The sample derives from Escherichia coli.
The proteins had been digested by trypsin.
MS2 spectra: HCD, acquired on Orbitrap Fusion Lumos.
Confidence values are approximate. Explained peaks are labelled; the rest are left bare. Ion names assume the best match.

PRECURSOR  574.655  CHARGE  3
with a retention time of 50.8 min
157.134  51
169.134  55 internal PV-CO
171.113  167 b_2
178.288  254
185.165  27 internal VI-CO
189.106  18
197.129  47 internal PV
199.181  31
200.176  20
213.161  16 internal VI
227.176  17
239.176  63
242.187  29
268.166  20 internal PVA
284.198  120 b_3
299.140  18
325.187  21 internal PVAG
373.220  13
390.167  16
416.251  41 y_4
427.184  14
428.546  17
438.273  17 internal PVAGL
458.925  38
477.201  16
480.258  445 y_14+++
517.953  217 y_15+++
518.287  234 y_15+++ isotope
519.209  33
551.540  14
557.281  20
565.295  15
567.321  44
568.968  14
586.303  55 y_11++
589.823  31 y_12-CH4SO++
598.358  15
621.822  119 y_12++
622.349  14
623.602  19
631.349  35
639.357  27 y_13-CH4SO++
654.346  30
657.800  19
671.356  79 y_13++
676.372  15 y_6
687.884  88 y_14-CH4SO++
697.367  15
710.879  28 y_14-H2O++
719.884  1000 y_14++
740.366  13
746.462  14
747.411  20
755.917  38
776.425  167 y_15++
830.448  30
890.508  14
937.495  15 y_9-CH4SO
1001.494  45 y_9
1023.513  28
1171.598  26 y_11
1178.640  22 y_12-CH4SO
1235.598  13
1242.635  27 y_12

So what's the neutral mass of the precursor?
1720.943 Da. Working: subtract the proton mass 1.00728 from the m/z, then multiply by 3.

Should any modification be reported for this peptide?
Yes, it carries oxidation on M12.

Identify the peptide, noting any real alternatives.
AVIPVAGLGMHM[Oxidation]LPATK
Estimated confidence: 95%